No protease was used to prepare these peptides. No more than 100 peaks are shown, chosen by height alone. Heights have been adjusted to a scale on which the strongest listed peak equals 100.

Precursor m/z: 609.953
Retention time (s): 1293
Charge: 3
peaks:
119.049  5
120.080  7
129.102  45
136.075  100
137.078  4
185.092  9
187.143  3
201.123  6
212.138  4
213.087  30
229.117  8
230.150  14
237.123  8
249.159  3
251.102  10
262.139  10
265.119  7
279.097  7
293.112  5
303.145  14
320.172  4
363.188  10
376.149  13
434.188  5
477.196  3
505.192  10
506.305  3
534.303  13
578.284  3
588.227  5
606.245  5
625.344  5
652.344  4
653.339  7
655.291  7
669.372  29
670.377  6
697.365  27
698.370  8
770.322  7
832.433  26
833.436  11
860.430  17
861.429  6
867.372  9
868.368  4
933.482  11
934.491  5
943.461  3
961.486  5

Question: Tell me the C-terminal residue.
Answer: D, that is, aspartate.

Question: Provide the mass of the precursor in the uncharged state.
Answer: 1826.837 Da; that is (m/z − 1.00728) times 3.

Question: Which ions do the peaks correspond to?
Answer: 262.139 y2; 363.188 y3; 655.291 y5; 770.322 y6; 867.372 y7; 434.188 y7^2; 320.172 b2; 534.303 b4; 697.365 b5; 860.430 b6; 961.486 b7; 303.145 b2-NH3; 943.461 b7-H2O; 578.284 b9-H2O^2; 506.305 a4; 669.372 a5; 832.433 a6; 933.482 a7; 185.092 int PD-CO; 212.138 int TK-H2O; 213.087 int PD; 230.150 int TK; 237.123 int TY-CO; 251.102 int DY-CO; 265.119 int TY; 279.097 int DY; 293.112 int YE; 376.149 int PDY; 477.196 int YTPD; 505.192 int PDYE; 606.245 int PDYET; 136.075 Imm-Y; 137.078 Imm-Y M+1; 670.377 a5 M+1; 698.370 b5 M+1; 833.436 a6 M+1; 861.429 b6 M+1; 868.368 y7 M+1; 934.491 a7 M+1

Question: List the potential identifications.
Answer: YRLTYYTPDYETKD
Confidence: confident, 99%
Close rivals: none close

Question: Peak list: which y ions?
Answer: y2, y3, y5, y6 and y7.

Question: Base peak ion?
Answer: m/z 136.075 corresponds to Imm-Y, i.e. the immonium ion of tyrosine.

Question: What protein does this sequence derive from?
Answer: Ribulose bisphosphate carboxylase large chain (rbcL, P04991, Medicago sativa), residues 20 to 33 (other genes whose proteins hold it: 8).